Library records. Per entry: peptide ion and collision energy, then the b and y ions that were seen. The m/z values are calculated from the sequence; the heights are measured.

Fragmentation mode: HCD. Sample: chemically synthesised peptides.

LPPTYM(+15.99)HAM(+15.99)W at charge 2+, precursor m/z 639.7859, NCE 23
205.097   1 <y(1)+>
211.144   28 <b(2)+>
308.197   1 <b(3)+>
352.133   3 <y(2)+>
409.245   1 <b(4)+>
423.170   1 <y(3)+>
534.718   21 <y(8)++>
537.741   12 <b(9)++>
560.229   2 <y(4)+>
572.308   1 <b(5)+>
583.244   100 <y(9)++>
707.264   2 <y(5)+>
719.343   1 <b(6)+>
856.402   1 <b(7)+>
870.327   2 <y(6)+>
927.439   2 <b(8)+>
971.375   3 <y(7)+>
1068.428   73 <y(8)+>
1074.475   1 <b(9)+>
1165.480   2 <y(9)+>

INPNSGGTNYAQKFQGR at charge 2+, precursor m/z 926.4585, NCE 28
228.134   6 <b(2)+>
360.199   4 <y(3)+>
507.267   4 <y(4)+>
635.362   3 <y(5)+>
707.347   5 <y(13)++>
763.421   4 <y(6)+>
764.369   5 <y(14)++>
812.895   100 <y(15)++>
834.458   5 <y(7)+>
869.916   17 <y(16)++>
997.521   4 <y(8)+>
1111.564   5 <y(9)+>
1326.655   7 <y(12)+>
1413.687   7 <y(13)+>
1624.783   5 <y(15)+>

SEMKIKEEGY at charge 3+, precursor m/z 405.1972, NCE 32
182.081   100 <y(1)+>
217.082   63 <b(2)+>
239.103   20 <y(2)+>
433.735   7 <y(7)++>
488.244   4 <b(8)++>
499.255   5 <y(8)++>
516.755   5 <b(9)++>
589.301   11 <b(5)+>
625.283   18 <y(5)+>
738.367   23 <y(6)+>
866.462   13 <y(7)+>

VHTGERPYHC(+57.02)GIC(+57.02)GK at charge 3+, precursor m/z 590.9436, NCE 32
147.113   4 <y(1)+>
204.134   8 <y(2)+>
237.135   49 <b(2)+>
338.182   5 <b(3)+>
364.165   16 <y(3)+>
477.249   2 <y(4)+>
534.270   4 <y(5)+>
539.265   1 <b(9)++>
546.242   4 <y(9)++>
624.292   3 <y(10)++>
647.791   3 <b(11)++>
694.301   7 <y(6)+>
717.324   25 <y(12)++>
767.848   100 <y(13)++>
784.348   1 <b(13)++>
812.859   1 <b(14)++>
831.360   2 <y(7)+>
836.378   4 <y(14)++>
1077.522   1 <b(9)+>
1091.476   3 <y(9)+>

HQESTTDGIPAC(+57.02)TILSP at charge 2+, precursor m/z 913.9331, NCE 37
116.071   21 <y(1)+>
203.103   22 <y(2)+>
266.125   20 <b(2)+>
395.167   7 <b(3)+>
428.675   4 <b(8)++>
482.199   4 <b(4)+>
485.217   2 <b(9)++>
533.744   3 <b(10)++>
583.247   4 <b(5)+>
684.295   2 <b(6)+>
799.322   12 <b(7)+>
856.343   37 <b(8)+>
969.427   100 <b(9)+>
1137.517   6 <b(11)+>
1297.548   3 <b(12)+>
1398.595   3 <b(13)+>

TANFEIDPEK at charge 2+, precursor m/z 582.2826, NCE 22
147.113   4 <y(1)+>
173.092   57 <b(2)+>
276.155   1 <y(2)+>
287.135   21 <b(3)+>
373.208   39 <y(3)+>
434.203   13 <b(4)+>
439.219   3 <y(7)++>
488.235   27 <y(4)+>
496.240   47 <y(8)++>
531.759   6 <y(9)++>
563.246   11 <b(5)+>
601.319   32 <y(5)+>
676.330   7 <b(6)+>
730.362   57 <y(6)+>
791.357   12 <b(7)+>
877.430   51 <y(7)+>
888.410   1 <b(8)+>
991.473   100 <y(8)+>
1017.452   3 <b(9)+>
1062.510   5 <y(9)+>

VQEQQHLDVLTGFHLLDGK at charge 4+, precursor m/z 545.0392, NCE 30
147.113   6 <y(1)+>
204.134   100 <y(2)+>
228.134   44 <b(2)+>
319.161   15 <y(3)+>
341.698   21 <y(6)++>
432.245   16 <y(4)+>
443.743   7 <y(8)++>
489.736   5 <b(8)++>
494.267   26 <y(9)++>
539.270   5 <b(9)++>
544.943   8 <b(14)+++>
550.809   13 <y(10)++>
564.974   3 <y(15)+++>
600.343   3 <y(11)++>
650.674   38 <y(17)+++>
657.856   13 <y(12)++>
693.360   15 <y(18)+++>
714.398   5 <y(13)++>
782.928   22 <y(14)++>
829.457   12 <y(7)+>
846.957   4 <y(15)++>
886.478   26 <y(8)+>
978.464   4 <b(8)+>
987.508   33 <b(17)++>
987.526   33 <y(9)+>
1100.610   11 <y(10)+>

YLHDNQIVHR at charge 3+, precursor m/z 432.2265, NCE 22
156.593   3 <y(2)++>
175.119   8 <y(1)+>
206.127   9 <y(3)++>
262.669   4 <y(4)++>
265.124   1 <b(4)++>
277.155   10 <b(2)+>
312.178   28 <y(2)+>
322.145   2 <b(5)++>
326.698   1 <y(5)++>
383.720   4 <y(6)++>
386.175   23 <b(6)++>
411.246   100 <y(3)+>
414.214   6 <b(3)+>
441.233   12 <y(7)++>
442.717   6 <b(7)++>
492.251   1 <b(8)++>
509.762   99 <y(8)++>
524.330   19 <y(4)+>
529.241   3 <b(4)+>
560.780   2 <b(9)++>
566.305   13 <y(9)++>
643.283   4 <b(5)+>
652.389   1 <y(5)+>
766.432   2 <y(6)+>
771.342   33 <b(6)+>
881.459   2 <y(7)+>
884.426   5 <b(7)+>
983.495   1 <b(8)+>

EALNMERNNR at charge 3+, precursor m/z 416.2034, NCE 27
175.119   4 <y(1)+>
201.087   2 <b(2)+>
280.157   7 <y(4)++>
289.162   1 <y(2)+>
344.678   13 <y(5)++>
403.205   2 <y(3)+>
410.198   42 <y(6)++>
467.220   100 <y(7)++>
523.762   46 <y(8)++>
559.280   11 <y(9)++>